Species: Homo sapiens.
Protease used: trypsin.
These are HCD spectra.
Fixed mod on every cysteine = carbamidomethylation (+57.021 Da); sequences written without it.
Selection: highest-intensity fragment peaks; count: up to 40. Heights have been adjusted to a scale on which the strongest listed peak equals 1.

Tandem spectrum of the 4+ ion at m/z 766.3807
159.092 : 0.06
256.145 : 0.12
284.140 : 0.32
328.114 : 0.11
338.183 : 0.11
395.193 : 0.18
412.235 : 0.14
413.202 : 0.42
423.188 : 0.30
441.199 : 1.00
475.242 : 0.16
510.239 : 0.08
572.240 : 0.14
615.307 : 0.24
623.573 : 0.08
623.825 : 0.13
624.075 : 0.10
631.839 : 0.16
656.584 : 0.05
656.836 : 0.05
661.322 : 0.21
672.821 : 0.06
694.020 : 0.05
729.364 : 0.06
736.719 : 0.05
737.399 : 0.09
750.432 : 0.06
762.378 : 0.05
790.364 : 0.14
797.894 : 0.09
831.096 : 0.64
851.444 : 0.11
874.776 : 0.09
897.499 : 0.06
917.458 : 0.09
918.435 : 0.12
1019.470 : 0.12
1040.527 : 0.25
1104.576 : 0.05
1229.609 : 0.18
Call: [Gln->pyro-Glu]-QESLMPWKPQLFHLDPITQEWHYR (firm, 99%)
Modified residues: cyclisation to pyroglutamate on the N-terminus | Formula: C144H204N36O37S | Theoretical neutral mass: 3061.4909 Da | Error: +0.9 ppm | Intensity explained: 82% | Protein: Oxysterol-binding protein-related protein 5 (OSBPL5, Q9H0X9) | Position in protein: 685-708 | Protein's organism: Homo sapiens | Precursor neutral mass: 3061.494 Da | Stretches of unproven order: Q1-S3, P6-W7, P9-F12, P16-I17, T18-Q19, Y23-R24
Explained peaks: 338.183 y2, 475.242 y3, 661.322 y4, 790.364 y5, 1019.470 y7, 510.239 y7 2+, 1229.609 y9, 615.307 y9 2+, 672.821 y10 2+, 729.364 y11 2+, 797.894 y12 2+, 1040.527 y16 2+, 694.020 y16 3+, 1104.576 y17 2+, 736.719 y17 3+, 831.096 y19 3+, 874.776 y20 3+, 328.114 b3, 441.199 b4, 572.240 b5, 917.458 b15 2+, 423.188 b4-H2O, 413.202 a4, 256.145 int. PW-CO, 284.140 int. PW, 412.235 int. PWK, 750.432 int. PWKPQL, 159.092 imm. W